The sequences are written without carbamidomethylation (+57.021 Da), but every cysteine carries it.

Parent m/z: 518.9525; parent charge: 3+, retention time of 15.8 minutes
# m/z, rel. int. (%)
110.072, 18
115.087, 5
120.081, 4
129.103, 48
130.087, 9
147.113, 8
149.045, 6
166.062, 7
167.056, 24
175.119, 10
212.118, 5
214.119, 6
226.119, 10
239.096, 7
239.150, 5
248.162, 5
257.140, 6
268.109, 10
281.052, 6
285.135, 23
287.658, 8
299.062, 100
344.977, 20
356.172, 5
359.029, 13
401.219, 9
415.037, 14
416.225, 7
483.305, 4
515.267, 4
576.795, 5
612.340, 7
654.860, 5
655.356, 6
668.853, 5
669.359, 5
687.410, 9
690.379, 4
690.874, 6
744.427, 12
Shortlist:
1. FHAAAANKGPTLQTK (very likely)
Mods: none
Molecular formula: C69H111N21O20
Calculated mass: 1553.8314 Da
Mass error: +2.7 ppm
Cleavages seen: 6 of 14
Observed mass: 1553.836 Da
Fragment matches: y1-H2O = 129.103 | b2 = 285.135 | Imm-H = 110.072 | y7 = 744.427 | y6 = 687.410 | y1-NH3 = 130.087 | y1 = 147.113 | a2 = 257.140 | internal AAA = 214.119 | y2 = 248.162 | b3 = 356.172 | Imm-F = 120.081

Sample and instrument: The biological source of the sample is Salmo salar. The study tested how diets with graded levels of black soldier fly larvae meal or paste, replacing part of the protein of a fishmeal and plant protein control diet, affect gut health, immune response and the skin mucus proteome of pre-smolt Atlantic salmon. Seven diets (two controls, three larvae meal levels, two larvae paste levels) were fed to triplicate tanks for seven weeks, and skin mucus from three fish per diet was analysed by label-free proteomics. Experimental condition: material: skin mucus; time: 7 weeks of feeding. Digested with trypsin. For these measurements the instrument was Q Exactive and fragmentation was done by HCD.